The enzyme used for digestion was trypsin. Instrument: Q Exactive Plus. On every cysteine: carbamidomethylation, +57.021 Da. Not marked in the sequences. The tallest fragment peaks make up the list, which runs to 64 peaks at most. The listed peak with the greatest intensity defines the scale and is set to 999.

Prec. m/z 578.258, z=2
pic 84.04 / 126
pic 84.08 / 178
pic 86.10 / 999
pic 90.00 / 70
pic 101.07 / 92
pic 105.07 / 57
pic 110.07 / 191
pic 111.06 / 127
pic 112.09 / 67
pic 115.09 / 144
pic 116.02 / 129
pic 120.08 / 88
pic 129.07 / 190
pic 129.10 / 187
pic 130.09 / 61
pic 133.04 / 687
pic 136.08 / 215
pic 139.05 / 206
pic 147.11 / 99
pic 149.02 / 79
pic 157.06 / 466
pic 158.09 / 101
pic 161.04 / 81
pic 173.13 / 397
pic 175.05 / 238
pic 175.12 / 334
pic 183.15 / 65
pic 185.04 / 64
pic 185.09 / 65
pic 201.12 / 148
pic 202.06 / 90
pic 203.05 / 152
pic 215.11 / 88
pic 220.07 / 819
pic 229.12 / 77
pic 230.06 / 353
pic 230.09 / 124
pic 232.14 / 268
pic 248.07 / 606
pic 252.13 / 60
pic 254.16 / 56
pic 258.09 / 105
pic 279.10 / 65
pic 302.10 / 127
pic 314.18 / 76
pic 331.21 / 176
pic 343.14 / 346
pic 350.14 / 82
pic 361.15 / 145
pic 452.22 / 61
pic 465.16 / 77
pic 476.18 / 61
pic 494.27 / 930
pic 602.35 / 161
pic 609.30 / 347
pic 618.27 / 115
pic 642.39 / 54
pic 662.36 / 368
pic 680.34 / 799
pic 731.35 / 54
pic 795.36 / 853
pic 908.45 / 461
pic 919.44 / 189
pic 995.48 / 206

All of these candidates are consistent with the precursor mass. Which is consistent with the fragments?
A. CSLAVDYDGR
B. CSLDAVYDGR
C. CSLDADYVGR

Which one? C, CSLDADYVGR.

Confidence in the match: 99%
Peak assignments:
86.10 → imm(L/I)
112.09 → imm(R-NH3)
133.04 → a1
136.08 → imm(Y)
158.09 → y1-NH3
173.13 → int(SL-CO)
175.12 → y1
201.12 → int(SL)
215.11 → y2-NH3
220.07 → a2
229.12 → int(LD)
230.06 → b2-H2O
232.14 → y2
248.07 → b2
279.10 → int(DY)
302.10 → int(DAD)
314.18 → y3-NH3
331.21 → y3
343.14 → b3-H2O
350.14 → int(ADY)
361.15 → b3
465.16 → int(DADY)
476.18 → b4
494.27 → y4
609.30 → y5
680.34 → y6
795.36 → y7
908.45 → y8
995.48 → y9